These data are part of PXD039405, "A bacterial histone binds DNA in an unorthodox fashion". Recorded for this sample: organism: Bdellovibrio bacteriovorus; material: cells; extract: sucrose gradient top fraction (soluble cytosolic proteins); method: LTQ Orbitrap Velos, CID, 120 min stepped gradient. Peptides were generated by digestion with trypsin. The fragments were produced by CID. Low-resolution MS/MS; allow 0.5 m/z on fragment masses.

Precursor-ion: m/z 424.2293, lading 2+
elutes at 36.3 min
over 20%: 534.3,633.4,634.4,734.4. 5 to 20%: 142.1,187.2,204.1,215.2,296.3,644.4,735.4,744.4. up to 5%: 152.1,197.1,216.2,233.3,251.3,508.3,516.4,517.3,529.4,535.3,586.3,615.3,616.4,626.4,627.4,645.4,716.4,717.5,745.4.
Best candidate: ITVNTDGK
Certainty: secure, 99%
Alternative assignments: none in contention
PTMs: none | Error: -0.8 ppm | Share of listed intensity explained: 88% | Bonds covered: 5 of 7 | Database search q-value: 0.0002 | Source protein: Aminopeptidase N (pepN, Q6MK88) | Protein positions: 502-509 | Taxon: Bdellovibrio bacteriovorus | Neutral mass: 846.444 Da
Ions assigned: 633.4 (y6); 734.4 (y7); 534.3 (y5); 634.4 (y6 isotope); 215.2 (b2); 187.2 (a2 or y2-NH3); 204.1 (y2); 296.3 (b3-H2O); 735.4 (y7 isotope); 644.4 (b6); 535.3 (y5 isotope); 626.4 (b6-H2O); 615.3 (y6-H2O); 197.1 (b2-H2O); 716.4 (y7-H2O); 529.4 (b5); 645.4 (b6 isotope)